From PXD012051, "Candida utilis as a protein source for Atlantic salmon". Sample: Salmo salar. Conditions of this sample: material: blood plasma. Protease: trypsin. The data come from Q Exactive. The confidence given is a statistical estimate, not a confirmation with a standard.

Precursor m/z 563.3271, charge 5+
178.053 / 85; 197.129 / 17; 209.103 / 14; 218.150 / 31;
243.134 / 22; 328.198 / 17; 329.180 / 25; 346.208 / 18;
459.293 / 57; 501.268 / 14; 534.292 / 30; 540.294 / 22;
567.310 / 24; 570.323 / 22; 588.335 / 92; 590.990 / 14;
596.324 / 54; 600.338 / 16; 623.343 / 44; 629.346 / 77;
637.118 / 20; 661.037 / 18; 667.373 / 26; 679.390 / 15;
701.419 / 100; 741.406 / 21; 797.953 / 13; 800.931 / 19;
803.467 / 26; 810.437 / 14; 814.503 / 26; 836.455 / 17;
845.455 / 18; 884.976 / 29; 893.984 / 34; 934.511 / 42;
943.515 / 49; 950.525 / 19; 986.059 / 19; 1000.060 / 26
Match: VPAHAVITRPETRGDVVSILLELQAK (high, 99%)
Mods: none
Precursor error: +0.7 ppm
Share of listed intensity explained: 57%
Cleavages seen: 12 of 25
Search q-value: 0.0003
Measured neutral mass: 2811.599 Da
Order taken from the database: V1-P2, A3-H4, A5-D15, A25-K26
Peak identities:
197.129 b2
209.103 internal AH
218.150 y2
243.134 internal LE
328.198 y3-H2O
329.180 y3-NH3
346.208 y3
459.293 y4
534.292 b15(3+)
567.310 b16(3+)
570.323 y5-H2O
588.335 y5
600.338 b17(3+)
629.346 b18(3+)
701.419 y6
800.931 b15(2+)
803.467 y22(3+)
814.503 y7
943.515 b18(2+)
1000.060 b19(2+)